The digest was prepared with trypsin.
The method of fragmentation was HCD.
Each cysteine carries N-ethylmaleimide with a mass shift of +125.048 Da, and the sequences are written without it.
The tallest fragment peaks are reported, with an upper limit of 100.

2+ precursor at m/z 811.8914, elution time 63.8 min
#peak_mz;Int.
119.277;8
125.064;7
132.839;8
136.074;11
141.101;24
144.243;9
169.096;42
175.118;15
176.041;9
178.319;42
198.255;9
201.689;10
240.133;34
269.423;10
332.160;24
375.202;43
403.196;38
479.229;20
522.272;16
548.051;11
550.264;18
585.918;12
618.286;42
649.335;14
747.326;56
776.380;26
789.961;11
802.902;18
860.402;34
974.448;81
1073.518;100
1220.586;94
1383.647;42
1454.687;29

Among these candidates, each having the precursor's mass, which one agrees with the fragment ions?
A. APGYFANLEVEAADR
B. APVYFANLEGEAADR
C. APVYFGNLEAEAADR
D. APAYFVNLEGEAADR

The answer is D, APAYFVNLEGEAADR.

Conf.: 0.99
Assignments: {"y1 +R": 175.118, "y6": 618.286, "y7 +E": 747.326, "y8 +L": 860.402, "y9 +N": 974.448, "y10 +V": 1073.518, "y11 +F": 1220.586, "y12 +Y": 1383.647, "y13 +A": 1454.687, "y14++ +P": 776.380, "b2 +AP": 169.096, "b3 +A": 240.133, "b4 +Y": 403.196, "b5 +F": 550.264, "b6 +V": 649.335, "a2": 141.101, "a4": 375.202, "a5": 522.272, "internal-PAY": 332.160, "internal-PAYF": 479.229, "Y immonium": 136.074}